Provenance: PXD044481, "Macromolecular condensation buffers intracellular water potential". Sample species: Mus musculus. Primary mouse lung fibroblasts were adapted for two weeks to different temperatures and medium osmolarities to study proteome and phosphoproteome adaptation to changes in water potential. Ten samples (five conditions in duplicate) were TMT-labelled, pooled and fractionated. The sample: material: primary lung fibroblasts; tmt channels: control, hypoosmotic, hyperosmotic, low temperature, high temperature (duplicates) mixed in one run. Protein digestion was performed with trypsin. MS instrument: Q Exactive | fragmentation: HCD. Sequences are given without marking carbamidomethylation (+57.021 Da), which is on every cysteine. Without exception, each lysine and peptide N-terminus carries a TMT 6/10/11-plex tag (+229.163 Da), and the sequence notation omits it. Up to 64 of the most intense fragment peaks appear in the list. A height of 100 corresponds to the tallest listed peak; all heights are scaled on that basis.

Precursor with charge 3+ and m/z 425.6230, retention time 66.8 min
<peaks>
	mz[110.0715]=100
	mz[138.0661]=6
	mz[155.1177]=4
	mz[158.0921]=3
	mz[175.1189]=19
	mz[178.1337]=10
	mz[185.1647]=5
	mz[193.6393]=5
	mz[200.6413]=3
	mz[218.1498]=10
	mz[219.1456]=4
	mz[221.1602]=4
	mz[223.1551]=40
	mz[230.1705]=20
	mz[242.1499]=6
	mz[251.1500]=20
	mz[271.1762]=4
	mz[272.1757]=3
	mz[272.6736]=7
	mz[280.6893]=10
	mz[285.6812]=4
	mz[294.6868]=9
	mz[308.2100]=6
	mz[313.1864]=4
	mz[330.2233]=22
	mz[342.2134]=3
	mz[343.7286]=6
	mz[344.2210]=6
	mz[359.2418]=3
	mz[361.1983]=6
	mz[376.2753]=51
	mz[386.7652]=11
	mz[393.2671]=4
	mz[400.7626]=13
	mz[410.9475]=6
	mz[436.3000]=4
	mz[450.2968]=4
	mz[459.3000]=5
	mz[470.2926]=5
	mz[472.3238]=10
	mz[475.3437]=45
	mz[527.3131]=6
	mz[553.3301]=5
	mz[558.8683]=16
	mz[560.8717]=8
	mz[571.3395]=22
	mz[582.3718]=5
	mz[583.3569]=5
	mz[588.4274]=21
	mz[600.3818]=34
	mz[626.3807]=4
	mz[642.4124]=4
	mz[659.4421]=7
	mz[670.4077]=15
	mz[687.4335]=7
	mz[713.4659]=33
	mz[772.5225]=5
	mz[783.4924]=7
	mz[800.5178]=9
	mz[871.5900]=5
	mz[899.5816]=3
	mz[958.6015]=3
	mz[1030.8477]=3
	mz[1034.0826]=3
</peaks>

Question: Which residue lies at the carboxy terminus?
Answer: K, that is, lysine.

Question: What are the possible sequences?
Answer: RTTVLVK (99%)

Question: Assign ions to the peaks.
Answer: y1 (376.28) | y2 (475.34) | b3-NH3 (571.34) | y3 (588.43) | cleaved tag (230.17) | b4-NH3 (670.41) | b5++ (400.76) | b3++ (294.69) | b5 (800.52) | a4 (659.44) | b5-NH3 (783.49) | b4 (687.43) | b4++ (344.22) | b1++ (193.64) | a6 (871.59) | a5 (772.52) | b2-NH3 (470.29) | b6++ (450.30) | b3-H2O++ (285.68) | b6 (899.58)

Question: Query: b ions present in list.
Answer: b1, b3, b4, b5 and b6.

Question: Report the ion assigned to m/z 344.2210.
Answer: That peak, m/z 344.2210, is b4++: the first 4 residues (RTTV), charge 2+.